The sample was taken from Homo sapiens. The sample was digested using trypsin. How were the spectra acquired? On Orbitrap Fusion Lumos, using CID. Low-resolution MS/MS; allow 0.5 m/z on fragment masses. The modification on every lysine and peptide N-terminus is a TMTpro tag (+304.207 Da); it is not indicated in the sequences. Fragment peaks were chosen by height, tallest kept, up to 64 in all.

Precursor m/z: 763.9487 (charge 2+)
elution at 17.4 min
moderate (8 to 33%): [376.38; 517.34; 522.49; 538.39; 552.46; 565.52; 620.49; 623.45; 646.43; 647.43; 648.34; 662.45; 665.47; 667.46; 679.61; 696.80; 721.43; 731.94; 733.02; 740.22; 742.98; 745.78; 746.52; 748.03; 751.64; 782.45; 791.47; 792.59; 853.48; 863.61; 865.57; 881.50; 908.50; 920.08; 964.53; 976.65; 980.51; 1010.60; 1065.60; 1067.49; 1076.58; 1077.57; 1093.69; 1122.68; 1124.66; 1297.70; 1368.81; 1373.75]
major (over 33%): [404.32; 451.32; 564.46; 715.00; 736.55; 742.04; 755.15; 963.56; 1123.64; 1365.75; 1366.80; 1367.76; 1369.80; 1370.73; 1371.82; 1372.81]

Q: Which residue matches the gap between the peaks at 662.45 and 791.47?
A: A difference of 129.02 is observed; it matches glutamate (E), residue mass 129.04.

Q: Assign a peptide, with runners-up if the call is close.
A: ELDEITAK [firm]

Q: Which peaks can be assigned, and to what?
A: 451.32: y1, 522.49: y2, 623.45: y3, 662.45: b3, 736.55: y4, 755.15: precursor-H2O++, 791.47: b4, 865.57: y5, 980.51: y6, 1076.58: b7, 1077.57: b7 13C, 1093.69: y7